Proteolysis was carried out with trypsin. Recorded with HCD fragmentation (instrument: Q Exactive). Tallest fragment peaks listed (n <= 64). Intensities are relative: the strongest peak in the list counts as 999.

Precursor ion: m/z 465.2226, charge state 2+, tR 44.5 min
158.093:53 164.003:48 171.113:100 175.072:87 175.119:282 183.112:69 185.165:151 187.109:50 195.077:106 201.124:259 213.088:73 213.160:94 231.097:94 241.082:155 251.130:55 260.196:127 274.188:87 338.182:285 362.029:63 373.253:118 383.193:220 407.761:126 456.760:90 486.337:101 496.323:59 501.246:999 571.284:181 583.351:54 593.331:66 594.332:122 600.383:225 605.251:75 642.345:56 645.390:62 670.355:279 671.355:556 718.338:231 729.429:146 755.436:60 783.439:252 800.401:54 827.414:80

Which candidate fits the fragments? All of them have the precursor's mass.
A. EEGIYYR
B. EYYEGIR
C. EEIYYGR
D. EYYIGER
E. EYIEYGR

EEGIYYR, candidate A.

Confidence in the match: 0.99
Fragment ions: 501.25 is y3 | 671.36 is y5 | 338.18 is y2 | 175.12 is y1 | 241.08 is b2-H2O | 231.10 is a2 | 800.40 is y6 | 158.09 is y1-NH3